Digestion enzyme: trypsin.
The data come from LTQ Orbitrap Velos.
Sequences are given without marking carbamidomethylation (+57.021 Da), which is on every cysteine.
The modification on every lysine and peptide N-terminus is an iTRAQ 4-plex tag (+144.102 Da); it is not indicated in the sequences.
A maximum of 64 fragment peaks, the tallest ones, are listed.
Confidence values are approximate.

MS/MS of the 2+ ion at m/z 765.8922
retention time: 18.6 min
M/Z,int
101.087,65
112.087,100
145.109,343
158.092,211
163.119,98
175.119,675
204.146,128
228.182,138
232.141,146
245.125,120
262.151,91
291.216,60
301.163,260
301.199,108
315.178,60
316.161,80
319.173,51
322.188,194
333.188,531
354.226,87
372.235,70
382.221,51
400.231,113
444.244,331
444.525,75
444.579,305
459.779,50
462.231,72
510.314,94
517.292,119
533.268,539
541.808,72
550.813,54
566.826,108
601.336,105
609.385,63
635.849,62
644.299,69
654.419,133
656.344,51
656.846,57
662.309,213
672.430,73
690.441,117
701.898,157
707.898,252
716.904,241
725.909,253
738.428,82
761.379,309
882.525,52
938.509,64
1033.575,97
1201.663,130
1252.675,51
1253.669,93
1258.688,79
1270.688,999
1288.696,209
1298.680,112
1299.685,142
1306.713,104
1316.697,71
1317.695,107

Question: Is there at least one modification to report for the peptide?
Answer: Yes (phosphorylation on S2).

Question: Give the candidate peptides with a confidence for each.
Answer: SS[+79.9663]VKVEAEASR (99%)

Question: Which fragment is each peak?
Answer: Imm-R-NH3 at 112.09 | whole tag at 145.11 | y1-NH3 at 158.09 | y1 at 175.12 | a1 at 204.15 | b1 at 232.14 | y2-NH3 at 245.13 | y2 at 262.15 | b2-H3PO4 at 301.16 | y3-H2O at 315.18 | y3-NH3 at 316.16 | y3 at 333.19 | b3-H3PO4 at 400.23 | y4 at 462.23 | y8^2 at 517.29 | y5 at 533.27 | b8-H3PO4^2 at 550.81 | y9^2 at 566.83 | y10-H3PO4^2 at 601.34 | y6-H2O at 644.30 | y6 at 662.31 | b4-H3PO4 at 672.43 | parent-H3PO4^2 at 716.90 | y7 at 761.38 | y8 at 1033.58 | y10-H3PO4 at 1201.66 | b10-H3PO4 at 1258.69

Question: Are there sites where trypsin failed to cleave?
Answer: The number of missed sites is 1: after K4.

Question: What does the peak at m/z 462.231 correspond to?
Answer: m/z 462.231 is assigned as y4, that is, the last 4 residues (EASR), charge 1+.

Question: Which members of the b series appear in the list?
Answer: b1.

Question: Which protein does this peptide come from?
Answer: NGFI-A-binding protein 2 (NAB2, Q15742), residues 514 to 524.